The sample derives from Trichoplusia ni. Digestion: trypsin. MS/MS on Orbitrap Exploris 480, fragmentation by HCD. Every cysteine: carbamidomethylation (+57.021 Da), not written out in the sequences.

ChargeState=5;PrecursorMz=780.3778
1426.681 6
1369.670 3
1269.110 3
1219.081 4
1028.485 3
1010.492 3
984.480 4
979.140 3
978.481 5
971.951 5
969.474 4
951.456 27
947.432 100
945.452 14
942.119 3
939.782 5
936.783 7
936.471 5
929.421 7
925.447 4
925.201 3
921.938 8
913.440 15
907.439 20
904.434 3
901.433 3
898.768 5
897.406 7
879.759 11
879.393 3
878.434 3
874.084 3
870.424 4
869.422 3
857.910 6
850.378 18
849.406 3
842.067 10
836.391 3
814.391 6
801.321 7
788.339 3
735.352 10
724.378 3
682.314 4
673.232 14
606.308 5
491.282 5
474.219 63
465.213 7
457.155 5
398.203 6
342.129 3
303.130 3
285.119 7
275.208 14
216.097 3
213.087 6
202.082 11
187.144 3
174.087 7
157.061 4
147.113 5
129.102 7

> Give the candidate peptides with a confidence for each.
1. NSTLEQDKPKVEEESQLSQTHDLTNVPDEDTDKK: 0.99

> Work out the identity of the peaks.
947.43 y8; 474.22 y8^2+; 951.46 b25^3+; 850.38 y7; 913.44 b24^3+; 275.21 y2; 673.23 internal-PDEDTD; 202.08 b2; 879.76 b23^3+; 735.35 y6; 842.07 b22^3+; 921.94 b16^2+; 129.10 y1-18; 174.09 a2; 285.12 b3-18; 465.21 y8-18^2+; 929.42 y8-18; 857.91 b15^2+; 1426.68 b25^2+; 814.39 b14^2+; 213.09 internal-PD; 398.20 b4-18; 978.48 b17^2+; 147.11 y1; 971.95 y17^2+; 606.31 y5; 491.28 y4; 457.16 internal-PDED; 984.48 b26^3+; 969.47 b17-18^2+; 303.13 b3; 216.10 internal-SQ; 788.34 b7; 342.13 internal-PDE

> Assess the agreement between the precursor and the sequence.
m/z calculated: 780.3753. Resulting error: +3.2 ppm.

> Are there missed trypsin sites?
Cleavage did not occur after K10 and K33; the total is 2.

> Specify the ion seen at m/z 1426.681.
m/z 1426.681 corresponds to b25^2+, i.e. the first 25 residues (NSTLEQDKPKVEEESQLSQTHDLTN), charge 2+.